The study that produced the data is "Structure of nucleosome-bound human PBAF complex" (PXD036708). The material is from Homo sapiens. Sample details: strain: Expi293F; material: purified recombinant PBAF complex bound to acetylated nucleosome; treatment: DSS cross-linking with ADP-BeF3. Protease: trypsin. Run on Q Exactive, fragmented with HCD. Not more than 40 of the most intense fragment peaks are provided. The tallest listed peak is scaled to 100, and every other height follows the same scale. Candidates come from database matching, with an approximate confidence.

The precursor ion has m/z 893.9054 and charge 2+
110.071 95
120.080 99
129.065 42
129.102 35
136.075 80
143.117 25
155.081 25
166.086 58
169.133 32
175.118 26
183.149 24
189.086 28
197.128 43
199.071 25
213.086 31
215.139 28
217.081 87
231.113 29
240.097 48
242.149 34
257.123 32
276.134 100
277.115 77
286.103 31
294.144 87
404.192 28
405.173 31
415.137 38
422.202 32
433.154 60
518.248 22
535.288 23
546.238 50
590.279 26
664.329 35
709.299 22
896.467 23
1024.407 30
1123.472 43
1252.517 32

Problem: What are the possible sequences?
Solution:
* TDSEIYEDAVELQQF (strong, 90%)

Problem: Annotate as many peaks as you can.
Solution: Imm-F (120.08), Imm-Y (136.08), y1+ (166.09), a2+ (189.09), b2-H2O+ (199.07), b2+ (217.08), int LQ (242.15), int QQ (257.12), y2-H2O+ (276.13), y2-NH3+ (277.12), b3-H2O+ (286.10), y2+ (294.14), y3-H2O+ (404.19), y3-NH3+ (405.17), y3+ (422.20), b4+ (433.15), y4+ (535.29), b5+ (546.24), y5+ (664.33), b6+ (709.30), b9+ (1024.41), b10+ (1123.47), b11+ (1252.52)